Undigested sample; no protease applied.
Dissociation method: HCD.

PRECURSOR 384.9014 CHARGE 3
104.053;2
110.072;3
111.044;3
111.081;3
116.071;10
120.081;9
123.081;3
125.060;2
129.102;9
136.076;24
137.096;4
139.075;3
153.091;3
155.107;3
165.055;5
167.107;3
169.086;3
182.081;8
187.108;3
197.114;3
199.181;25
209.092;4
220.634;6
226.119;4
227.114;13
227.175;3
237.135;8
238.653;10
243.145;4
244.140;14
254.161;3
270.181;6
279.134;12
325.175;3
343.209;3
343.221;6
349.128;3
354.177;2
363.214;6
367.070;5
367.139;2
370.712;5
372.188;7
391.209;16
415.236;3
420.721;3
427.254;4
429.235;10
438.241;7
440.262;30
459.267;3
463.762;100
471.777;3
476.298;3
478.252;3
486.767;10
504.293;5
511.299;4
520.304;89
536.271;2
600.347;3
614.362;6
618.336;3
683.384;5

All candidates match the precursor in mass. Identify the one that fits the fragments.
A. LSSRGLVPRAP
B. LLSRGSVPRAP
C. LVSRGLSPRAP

B, which is LLSRGSVPRAP.

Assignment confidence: high
Assignments: [(116.071, "y1"), (187.108, "y2"), (343.209, "y3"), (440.262, "y4"), (220.634, "y4++"), (683.384, "y7"), (463.762, "y9++"), (520.304, "y10++"), (227.175, "b2"), (614.362, "b6"), (511.299, "y10-H2O++"), (199.181, "a2"), (244.140, "int. SR"), (254.161, "int. PR")]